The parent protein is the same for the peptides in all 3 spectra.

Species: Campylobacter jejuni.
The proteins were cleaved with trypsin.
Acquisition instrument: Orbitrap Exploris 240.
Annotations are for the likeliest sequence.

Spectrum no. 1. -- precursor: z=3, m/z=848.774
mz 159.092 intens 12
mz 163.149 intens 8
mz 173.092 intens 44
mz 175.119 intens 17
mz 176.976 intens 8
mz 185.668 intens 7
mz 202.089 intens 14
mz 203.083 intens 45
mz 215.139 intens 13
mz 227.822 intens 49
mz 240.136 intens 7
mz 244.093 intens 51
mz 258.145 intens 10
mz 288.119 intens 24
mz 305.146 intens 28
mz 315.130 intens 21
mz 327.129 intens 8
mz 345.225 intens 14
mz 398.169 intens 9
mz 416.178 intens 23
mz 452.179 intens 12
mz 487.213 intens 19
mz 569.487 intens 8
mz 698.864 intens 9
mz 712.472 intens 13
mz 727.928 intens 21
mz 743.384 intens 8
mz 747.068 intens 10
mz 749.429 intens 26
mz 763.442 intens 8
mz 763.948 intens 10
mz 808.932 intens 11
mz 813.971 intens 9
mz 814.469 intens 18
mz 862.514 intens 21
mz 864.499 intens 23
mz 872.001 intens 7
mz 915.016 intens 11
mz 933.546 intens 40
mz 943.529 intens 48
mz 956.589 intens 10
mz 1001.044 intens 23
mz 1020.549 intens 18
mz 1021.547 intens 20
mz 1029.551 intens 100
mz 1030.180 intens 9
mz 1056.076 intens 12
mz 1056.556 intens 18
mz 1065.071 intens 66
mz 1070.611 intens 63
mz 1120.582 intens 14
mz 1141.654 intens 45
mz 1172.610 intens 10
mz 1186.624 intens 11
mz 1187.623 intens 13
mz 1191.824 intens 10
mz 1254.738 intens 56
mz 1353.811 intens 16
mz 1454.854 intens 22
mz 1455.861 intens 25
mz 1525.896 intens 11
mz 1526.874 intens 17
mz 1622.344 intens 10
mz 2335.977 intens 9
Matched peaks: 175.119 is y1, 345.225 is y3, 749.429 is y6, 862.514 is y7, 933.546 is y8, 1070.611 is y9, 1141.654 is y10, 1254.738 is y11, 1353.811 is y12, 1454.854 is y13, 727.928 is y13²⁺, 1525.896 is y14, 763.442 is y14²⁺, 813.971 is y15²⁺, 864.499 is y16²⁺, 915.016 is y17²⁺, 943.529 is y18²⁺, 1001.044 is y19²⁺, 1029.551 is y20²⁺, 1065.071 is y21²⁺, 1186.624 is y23²⁺, 173.092 is b2, 288.119 is b3, 416.178 is b4, 487.213 is b5, 1020.549 is y20-H2O²⁺, 1056.076 is y21-H2O²⁺, 1056.556 is y21-NH3²⁺, 1120.582 is y22-NH3²⁺, 398.169 is b4-H2O, 240.136 is int KE-H2O, 244.093 is int DQ, 258.145 is int KE, 315.130 is int ADQ, 763.948 is y14²⁺+i, 1455.861 is y13+i
Potential peptides:
  TADQAGDGTTTATVLAHAIFKEGLR | very strong, 99%

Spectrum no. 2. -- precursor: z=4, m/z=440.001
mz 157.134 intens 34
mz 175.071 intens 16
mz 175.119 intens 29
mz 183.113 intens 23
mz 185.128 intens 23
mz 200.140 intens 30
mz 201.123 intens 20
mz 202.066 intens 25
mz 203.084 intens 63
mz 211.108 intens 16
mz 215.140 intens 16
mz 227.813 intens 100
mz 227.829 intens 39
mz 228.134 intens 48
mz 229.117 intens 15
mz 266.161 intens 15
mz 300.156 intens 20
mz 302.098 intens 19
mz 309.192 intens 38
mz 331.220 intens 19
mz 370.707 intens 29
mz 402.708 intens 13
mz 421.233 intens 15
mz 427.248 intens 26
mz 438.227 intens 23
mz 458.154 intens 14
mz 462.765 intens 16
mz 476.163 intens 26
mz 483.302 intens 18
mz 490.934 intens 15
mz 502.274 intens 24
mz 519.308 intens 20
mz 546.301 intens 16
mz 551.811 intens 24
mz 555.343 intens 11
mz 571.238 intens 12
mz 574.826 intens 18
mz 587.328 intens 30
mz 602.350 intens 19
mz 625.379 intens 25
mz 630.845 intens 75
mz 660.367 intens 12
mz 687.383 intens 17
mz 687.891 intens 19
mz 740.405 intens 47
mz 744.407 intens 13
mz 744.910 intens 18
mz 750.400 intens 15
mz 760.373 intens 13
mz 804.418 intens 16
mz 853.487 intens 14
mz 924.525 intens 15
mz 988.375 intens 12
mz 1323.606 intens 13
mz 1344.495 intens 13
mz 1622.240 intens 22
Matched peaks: 175.119 is y1, 331.220 is y2, 804.418 is y7, 402.708 is y7²⁺, 438.227 is y8²⁺, 502.274 is y9²⁺, 551.811 is y10²⁺, 587.328 is y11²⁺, 630.845 is y12²⁺, 687.383 is y13²⁺, 744.407 is y14²⁺, 687.891 is y13²⁺+i, 744.910 is y14²⁺+i
Potential peptides:
  GVLNISAVKAPGFGDRR | very strong, 99%

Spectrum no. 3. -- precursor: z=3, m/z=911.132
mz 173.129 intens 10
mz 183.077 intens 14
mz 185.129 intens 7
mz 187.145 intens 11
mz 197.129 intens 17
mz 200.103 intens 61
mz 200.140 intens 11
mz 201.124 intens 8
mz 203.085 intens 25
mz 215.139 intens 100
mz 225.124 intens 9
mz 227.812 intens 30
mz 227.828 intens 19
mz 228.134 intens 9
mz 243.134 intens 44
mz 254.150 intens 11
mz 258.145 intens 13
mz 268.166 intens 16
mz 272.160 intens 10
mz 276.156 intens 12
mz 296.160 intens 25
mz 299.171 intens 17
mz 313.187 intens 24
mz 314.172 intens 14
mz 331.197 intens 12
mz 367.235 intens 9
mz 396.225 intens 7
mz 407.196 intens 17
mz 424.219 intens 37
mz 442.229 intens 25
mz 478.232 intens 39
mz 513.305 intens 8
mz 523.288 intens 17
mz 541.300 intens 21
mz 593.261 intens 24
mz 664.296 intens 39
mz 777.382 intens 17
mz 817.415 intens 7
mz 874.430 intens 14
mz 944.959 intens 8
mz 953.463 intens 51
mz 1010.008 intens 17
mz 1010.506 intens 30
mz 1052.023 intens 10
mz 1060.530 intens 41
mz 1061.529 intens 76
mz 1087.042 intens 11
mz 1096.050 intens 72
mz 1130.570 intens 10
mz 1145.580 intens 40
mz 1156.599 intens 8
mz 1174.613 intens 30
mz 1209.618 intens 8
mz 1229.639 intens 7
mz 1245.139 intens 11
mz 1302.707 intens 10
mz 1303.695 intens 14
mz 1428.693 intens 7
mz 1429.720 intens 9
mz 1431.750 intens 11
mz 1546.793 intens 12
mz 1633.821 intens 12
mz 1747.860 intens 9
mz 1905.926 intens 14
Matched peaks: 276.156 is y2, 407.196 is y3, 478.232 is y4, 593.261 is y5, 664.296 is y6, 777.382 is y7, 1061.529 is y10, 1174.613 is y11, 1302.707 is y12, 1431.750 is y13, 1546.793 is y14, 1633.821 is y15, 817.415 is y15²⁺, 1747.860 is y16, 874.430 is y16²⁺, 1905.926 is y18, 953.463 is y18²⁺, 1010.008 is y19²⁺, 1060.530 is y20²⁺, 1096.050 is y21²⁺, 1145.580 is y22²⁺, 1209.618 is y23²⁺, 1245.139 is y24²⁺, 243.134 is b2, 314.172 is b3, 442.229 is b4, 541.300 is b5, 258.145 is y2-H2O, 1156.599 is y11-H2O, 944.959 is y18-NH3²⁺, 1052.023 is y20-NH3²⁺, 1087.042 is y21-H2O²⁺, 225.124 is b2-H2O, 296.160 is b3-H2O, 424.219 is b4-H2O, 523.288 is b5-H2O, 215.139 is a2, 513.305 is a5, 173.129 is int IS-CO, 185.129 is int IA, 200.103 is int AQ, 200.140 is int QV-CO, 201.124 is int IS, 203.085 is int AM, 228.134 is int QV, 254.150 is int VAT-H2O, 272.160 is int VAT, 299.171 is int AQV, 313.187 is int IAQ, 1010.506 is y19²⁺+i
Potential peptides:
  EIAQVATISANSDEKIGNLIADAMEK | very strong, 99%

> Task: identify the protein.
Chaperonin GroEL (groEL, O69289).

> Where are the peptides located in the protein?
TADQAGDGTTTATVLAHAIFKEGLR (80-104), EIAQVATISANSDEKIGNLIADAMEK (142-167), GVLNISAVKAPGFGDRR (268-284).

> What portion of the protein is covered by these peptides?
The coverage comes to 68 of 545 residues, or 12%.